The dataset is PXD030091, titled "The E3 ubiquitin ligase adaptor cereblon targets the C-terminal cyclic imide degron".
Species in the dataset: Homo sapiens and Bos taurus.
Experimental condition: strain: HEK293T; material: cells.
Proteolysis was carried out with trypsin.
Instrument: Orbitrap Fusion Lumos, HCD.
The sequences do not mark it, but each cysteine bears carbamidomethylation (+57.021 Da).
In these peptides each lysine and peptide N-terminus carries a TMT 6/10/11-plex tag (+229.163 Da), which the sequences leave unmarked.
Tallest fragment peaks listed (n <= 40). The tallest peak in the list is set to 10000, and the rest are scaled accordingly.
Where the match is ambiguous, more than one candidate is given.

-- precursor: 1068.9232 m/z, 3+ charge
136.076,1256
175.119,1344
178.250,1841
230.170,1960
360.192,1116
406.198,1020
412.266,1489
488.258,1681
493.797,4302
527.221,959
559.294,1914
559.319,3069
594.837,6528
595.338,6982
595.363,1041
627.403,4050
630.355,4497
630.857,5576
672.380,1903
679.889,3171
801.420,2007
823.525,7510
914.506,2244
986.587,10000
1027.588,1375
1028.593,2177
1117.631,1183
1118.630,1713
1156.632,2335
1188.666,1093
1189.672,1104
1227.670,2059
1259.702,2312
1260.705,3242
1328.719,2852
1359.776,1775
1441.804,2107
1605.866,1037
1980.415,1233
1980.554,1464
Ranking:
1. IGVGAPVYMAAVLEYLTAEILELAGNAAR | 0.99
Modifications: only the fixed ones; Precursor mass error: +0.3 ppm; Matched intensity: 54%; Backbone bonds with an ion: 17 of 28; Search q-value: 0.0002; Order not shown by the fragments: I1-A5, P6-V7, V12-Y15, G25-A28
Peak identities: 136.076 [imm Y], 175.119 [y_1], 230.170 [cleaved tag], 360.192 [internal-PVY], 406.198 [internal-LEY], 488.258 [y_5], 559.294 [y_6], 627.403 [b_5], 672.380 [y_7], 801.420 [y_8], 823.525 [b_7], 914.506 [y_9], 986.587 [b_8], 1027.588 [y_10], 1117.631 [b_9], 1156.632 [y_11], 1188.666 [b_10], 1189.672 [b_10 13C], 1227.670 [y_12], 1259.702 [b_11], 1260.705 [b_11 13C], 1328.719 [y_13], 1441.804 [y_14]